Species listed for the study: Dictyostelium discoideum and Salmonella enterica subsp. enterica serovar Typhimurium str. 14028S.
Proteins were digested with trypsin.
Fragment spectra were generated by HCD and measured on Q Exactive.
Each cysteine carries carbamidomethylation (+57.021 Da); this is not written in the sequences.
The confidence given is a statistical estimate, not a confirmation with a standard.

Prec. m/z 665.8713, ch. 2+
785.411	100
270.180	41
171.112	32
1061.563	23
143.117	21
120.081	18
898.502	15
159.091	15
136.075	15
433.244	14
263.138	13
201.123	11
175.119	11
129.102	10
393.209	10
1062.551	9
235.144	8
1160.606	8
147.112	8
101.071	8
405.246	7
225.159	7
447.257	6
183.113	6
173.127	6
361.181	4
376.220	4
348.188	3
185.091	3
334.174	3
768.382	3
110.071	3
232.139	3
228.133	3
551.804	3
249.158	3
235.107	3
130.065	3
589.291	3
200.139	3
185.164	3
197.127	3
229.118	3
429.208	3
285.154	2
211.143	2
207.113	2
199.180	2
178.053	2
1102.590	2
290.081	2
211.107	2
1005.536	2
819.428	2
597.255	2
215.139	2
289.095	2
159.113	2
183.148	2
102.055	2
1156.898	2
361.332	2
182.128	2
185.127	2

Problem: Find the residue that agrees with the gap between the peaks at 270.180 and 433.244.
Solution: A gap of 163.064 fits tyrosine (Y), residue mass 163.063.

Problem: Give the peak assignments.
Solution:
175.12 → y1 +R
232.14 → y2 +G
361.18 → y3 +E
589.29 → y5 +VE
785.41 → y7 +PV
393.21 → y7++
898.50 → y8 +I
1061.56 → y9 +Y
171.11 → b2 +AV
270.18 → b3 +V
433.24 → b4 +Y
768.38 → y7-NH3
143.12 → a2
405.25 → a4
183.15 → internal IP-CO
197.13 → internal PV
201.12 → internal VE-CO
211.11 → internal VE-H2O
211.14 → internal IP
229.12 → internal VE
235.14 → internal VY-CO
263.14 → internal VY
376.22 → internal VYI
102.06 → immonium E
136.08 → immonium Y

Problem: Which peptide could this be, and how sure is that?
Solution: AVVYIPVVEEGR (0.99)